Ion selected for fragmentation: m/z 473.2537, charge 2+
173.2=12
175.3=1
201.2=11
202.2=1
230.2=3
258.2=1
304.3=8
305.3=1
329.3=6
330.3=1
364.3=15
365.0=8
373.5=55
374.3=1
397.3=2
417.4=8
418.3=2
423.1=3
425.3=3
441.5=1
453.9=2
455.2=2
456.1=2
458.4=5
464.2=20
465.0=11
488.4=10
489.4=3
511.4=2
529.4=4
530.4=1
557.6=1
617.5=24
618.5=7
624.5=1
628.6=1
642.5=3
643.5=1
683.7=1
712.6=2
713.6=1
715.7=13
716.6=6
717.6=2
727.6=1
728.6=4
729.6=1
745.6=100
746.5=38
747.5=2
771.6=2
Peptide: TVQEAIER
Match confidence: 0.90
Next best: TVQEALER 0.10
Modified residues: none; Theoretical neutral mass: 944.4927 Da; Explained intensity: 82%; Bonds covered: 7 of 7; Neutral mass: 944.493 Da; Stretches of unproven order: none
Fragment matches (first sequence):
173.2  a2
201.2  b2
304.3  y2
329.3  b3
364.3  y6-H2O++
373.5  y6++
417.4  y3
418.3  y3 M+1
423.1  y7++
458.4  b4
464.2  parent-H2O++
488.4  y4
489.4  y4 M+1
529.4  b5
530.4  b5 M+1
617.5  y5
618.5  y5 M+1
642.5  b6
643.5  b6 M+1
728.6  y6-NH3
729.6  y6-NH3 M+1
745.6  y6
746.5  y6 M+1
771.6  b7

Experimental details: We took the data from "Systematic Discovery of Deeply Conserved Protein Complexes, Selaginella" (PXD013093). Sample from Selaginella moellendorffii. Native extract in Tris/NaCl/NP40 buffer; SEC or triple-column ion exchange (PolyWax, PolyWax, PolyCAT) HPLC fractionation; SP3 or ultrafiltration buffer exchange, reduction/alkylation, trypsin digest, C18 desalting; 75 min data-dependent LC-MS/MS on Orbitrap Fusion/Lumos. Conditions of this sample: run type: fraction series; material: green tissue; extract: native protein extract, size exclusion chromatography; fraction: SEC fraction 20. The sample was digested using trypsin. Acquisition instrument: Orbitrap Fusion Lumos. MS2 resolution: low (0.5 m/z tolerance).